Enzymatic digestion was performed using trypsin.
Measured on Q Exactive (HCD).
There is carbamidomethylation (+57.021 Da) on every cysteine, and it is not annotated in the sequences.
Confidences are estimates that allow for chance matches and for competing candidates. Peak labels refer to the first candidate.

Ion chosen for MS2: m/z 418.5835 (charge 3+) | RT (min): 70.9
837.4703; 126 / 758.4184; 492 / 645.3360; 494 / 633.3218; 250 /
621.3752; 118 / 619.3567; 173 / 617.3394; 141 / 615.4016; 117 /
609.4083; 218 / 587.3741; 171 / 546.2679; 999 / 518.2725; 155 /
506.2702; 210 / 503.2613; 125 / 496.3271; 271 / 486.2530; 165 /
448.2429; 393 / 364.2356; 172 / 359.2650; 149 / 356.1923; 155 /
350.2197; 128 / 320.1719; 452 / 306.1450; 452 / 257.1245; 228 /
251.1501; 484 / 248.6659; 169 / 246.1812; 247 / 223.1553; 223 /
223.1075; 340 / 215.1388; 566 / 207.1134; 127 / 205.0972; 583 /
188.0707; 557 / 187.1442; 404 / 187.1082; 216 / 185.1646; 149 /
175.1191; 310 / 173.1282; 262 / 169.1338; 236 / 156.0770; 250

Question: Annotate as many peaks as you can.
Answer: y2 246.18; y4^2 248.67; b2 320.17; int VLH 350.22; y3 359.27; int LHI 364.24; b7^2 448.24; y4 496.33; a4 518.27; b4 546.27; y5 609.41; a5 617.34; b5 645.34; b6 758.42

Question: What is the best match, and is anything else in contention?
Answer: RYPEVLHIVK (confident)

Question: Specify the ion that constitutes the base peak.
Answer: The ion at m/z 546.2679 is b4, corresponding to the first 4 residues (RYPE), charge 1+.

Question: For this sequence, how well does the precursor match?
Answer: Calc. m/z 418.5837, error -0.4 ppm.

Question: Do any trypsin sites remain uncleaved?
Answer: Total missed: 1 (after R1).

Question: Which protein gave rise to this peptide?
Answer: Protease I (pfpI, O66869), residues 79 to 88.